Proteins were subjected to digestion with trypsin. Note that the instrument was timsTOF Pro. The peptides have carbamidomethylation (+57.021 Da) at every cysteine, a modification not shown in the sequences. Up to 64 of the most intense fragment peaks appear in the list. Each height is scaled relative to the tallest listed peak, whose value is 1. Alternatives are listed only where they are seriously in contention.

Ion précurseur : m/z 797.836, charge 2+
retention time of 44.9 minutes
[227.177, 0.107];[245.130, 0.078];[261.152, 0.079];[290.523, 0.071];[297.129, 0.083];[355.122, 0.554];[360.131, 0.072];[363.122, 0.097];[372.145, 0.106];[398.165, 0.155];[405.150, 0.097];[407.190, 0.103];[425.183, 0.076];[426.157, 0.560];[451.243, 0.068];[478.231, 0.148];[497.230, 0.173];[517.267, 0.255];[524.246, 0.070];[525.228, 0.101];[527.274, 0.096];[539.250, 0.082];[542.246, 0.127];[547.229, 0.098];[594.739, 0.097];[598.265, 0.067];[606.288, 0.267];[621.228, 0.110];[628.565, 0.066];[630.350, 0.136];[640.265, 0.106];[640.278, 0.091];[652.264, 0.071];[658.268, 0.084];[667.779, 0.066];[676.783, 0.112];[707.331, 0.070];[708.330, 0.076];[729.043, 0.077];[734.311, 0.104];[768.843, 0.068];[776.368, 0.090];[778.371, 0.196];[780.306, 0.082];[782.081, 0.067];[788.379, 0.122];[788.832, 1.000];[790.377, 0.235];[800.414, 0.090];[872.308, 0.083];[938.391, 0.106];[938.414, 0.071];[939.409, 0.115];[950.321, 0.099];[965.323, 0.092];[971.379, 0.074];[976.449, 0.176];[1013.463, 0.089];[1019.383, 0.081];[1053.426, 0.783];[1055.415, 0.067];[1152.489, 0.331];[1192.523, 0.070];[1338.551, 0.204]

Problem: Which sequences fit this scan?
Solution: QQDAVDCATQAMEK [0.99]

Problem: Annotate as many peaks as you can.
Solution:
b3-NH3: 355.122
b3: 372.145
y3: 407.190
b4-NH3: 426.157
y4: 478.231
b5-H2O: 524.246
b5-NH3: 525.228
b5: 542.246
y5: 606.288
y6: 707.331
y7: 778.371
precursor-H2O(2+): 788.832
y8: 938.414
b9-H2O: 971.379
y9: 1053.426
y10: 1152.489
y12: 1338.551

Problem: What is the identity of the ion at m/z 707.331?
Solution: The peak at m/z 707.331 comes from y6, that is, the last 6 residues (TQAMEK), charge 1+.

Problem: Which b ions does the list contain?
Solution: b3 and b5.

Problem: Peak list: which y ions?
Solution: y3, y4, y5, y6, y7, y8, y9, y10 and y12.